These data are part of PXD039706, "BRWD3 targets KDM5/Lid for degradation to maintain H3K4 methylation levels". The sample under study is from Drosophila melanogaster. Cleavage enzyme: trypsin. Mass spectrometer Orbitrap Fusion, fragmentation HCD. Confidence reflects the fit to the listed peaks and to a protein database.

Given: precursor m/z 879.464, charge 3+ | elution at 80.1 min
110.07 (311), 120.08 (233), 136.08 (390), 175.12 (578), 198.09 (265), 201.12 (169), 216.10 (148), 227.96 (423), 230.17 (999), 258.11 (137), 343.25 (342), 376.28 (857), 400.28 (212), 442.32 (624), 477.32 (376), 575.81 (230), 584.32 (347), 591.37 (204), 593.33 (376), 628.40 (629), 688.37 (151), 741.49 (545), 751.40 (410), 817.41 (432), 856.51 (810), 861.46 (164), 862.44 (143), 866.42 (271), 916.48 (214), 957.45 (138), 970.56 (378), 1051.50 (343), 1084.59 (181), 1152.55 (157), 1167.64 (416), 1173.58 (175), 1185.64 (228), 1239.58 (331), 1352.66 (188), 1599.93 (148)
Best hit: [TMT6plex]-LVWLDNNTVISTGQDC[Carbamidomethyl]NTK[TMT6plex] (near certain, 99%)
PTMs: a TMT 6/10/11-plex tag on the N-terminus, carbamidomethylation on C16 and a TMT 6/10/11-plex tag on K19; Formula: C108[13C]8H188N28[15N]2O37S; Theoretical neutral mass: 2635.3681 Da; Observed mass: 2635.370 Da; Residues the ladder does not order: G13-Q14
Annotation: [(230.17, "cleaved tag"), (376.28, "y1"), (856.51, "b5"), (628.40, "b3"), (442.32, "b2"), (741.49, "b4"), (1167.64, "b8-H2O"), (751.40, "y4"), (970.56, "b6"), (477.32, "y2"), (1051.50, "y7"), (343.25, "b1"), (1239.58, "y9"), (866.42, "y5"), (198.09, "internal NT-H2O"), (1185.64, "b8"), (591.37, "y3"), (1352.66, "y10"), (1084.59, "b7"), (201.12, "internal TV"), (1152.55, "y8"), (216.10, "internal NT")]